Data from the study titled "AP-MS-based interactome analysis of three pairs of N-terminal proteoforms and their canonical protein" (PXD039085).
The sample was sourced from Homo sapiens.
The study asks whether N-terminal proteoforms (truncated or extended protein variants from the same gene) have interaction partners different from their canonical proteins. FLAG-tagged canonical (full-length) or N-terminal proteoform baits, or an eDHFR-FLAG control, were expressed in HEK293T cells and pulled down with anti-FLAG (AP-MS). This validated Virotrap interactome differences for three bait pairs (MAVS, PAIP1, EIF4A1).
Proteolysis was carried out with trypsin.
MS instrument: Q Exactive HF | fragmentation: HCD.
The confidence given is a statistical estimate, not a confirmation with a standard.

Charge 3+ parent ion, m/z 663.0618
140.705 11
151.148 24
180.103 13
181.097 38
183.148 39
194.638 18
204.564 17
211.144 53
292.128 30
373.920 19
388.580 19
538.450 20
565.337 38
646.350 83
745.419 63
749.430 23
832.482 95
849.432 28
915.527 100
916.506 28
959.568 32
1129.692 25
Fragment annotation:
| m/z | ion |
|---|---|
| 183.148 | a2 |
| 211.144 | b2 |
| 565.337 | b11++ |
| 646.350 | y7 |
| 745.419 | y8 |
| 832.482 | y17++ |
| 915.527 | y10 |
| 959.568 | b9 |
Assignment: LPIPRPGEVLGLVGTNGIGK (90%)
Modified residues: none | Mass error: +0.5 ppm | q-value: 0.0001 | Organism: Homo sapiens | Observed mass: 1986.164 Da